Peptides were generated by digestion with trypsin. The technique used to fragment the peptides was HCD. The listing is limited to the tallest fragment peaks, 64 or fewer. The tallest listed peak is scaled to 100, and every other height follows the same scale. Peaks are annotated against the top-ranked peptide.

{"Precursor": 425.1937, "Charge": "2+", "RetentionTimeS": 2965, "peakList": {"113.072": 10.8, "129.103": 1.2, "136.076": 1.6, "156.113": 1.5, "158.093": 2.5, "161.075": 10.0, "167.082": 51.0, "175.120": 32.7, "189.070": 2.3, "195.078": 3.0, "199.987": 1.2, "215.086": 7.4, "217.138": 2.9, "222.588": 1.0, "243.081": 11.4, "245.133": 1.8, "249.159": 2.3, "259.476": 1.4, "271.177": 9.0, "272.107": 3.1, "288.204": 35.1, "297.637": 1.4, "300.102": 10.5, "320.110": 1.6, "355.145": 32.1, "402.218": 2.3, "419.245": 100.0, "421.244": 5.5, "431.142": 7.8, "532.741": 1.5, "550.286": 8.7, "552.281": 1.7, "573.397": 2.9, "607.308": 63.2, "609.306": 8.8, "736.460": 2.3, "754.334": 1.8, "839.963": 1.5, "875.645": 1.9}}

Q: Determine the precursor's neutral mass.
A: 848.373 Da, which is the difference m/z − 1.00728 multiplied by 2.

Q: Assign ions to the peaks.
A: y1 +R = 175.120, y2 +L = 288.204, y3 +M = 419.245, y4 +M = 550.286, y5 +G = 607.308, b2 +[-17.0265]-QM = 243.081, b3 +G = 300.102, b4 +M = 431.142, y1-NH3 = 158.093, y2-NH3 = 271.177, y3-NH3 = 402.218, a2 = 215.086, a3 = 272.107, int. MG-CO = 161.075, int. MG = 189.070, int. ML-CO = 217.138, int. ML = 245.133, int. MGM = 320.110

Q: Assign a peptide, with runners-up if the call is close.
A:
1. [-17.0265]-QMGMMLR | almost certain